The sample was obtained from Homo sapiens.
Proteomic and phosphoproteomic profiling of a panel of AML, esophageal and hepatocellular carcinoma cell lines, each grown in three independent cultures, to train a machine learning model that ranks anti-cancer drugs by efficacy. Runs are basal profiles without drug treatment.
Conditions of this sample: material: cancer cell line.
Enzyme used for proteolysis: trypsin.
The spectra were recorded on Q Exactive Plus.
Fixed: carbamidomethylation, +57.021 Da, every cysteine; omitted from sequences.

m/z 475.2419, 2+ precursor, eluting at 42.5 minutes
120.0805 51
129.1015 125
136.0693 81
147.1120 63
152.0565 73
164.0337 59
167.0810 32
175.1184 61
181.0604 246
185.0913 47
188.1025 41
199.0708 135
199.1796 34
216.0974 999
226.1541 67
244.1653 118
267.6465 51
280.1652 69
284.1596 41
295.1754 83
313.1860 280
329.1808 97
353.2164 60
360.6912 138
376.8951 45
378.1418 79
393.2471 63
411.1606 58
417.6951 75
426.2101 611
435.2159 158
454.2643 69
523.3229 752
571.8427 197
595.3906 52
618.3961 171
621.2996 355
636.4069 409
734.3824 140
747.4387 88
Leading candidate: QSILPS[+79.9663]PK [moderate, 70%]; alternatively SQILPS[+79.9663]PK [very weak, 25%]
Two adjacent residues could be the other way round.
Observed mass: 948.469 Da
Peak identities (top candidate): y1-H2O 129.1015, y1 147.1120, a2 188.1025, b2-NH3 199.0708, b2 216.0974, y2-H2O 226.1541, y2 244.1653, y3-H3PO4 313.1860, b3 329.1808, int. LPS[+79.9663] 378.1418, y3 411.1606, y5-H3PO4 523.3229, y5 621.2996, y6-H3PO4 636.4069, y6 734.3824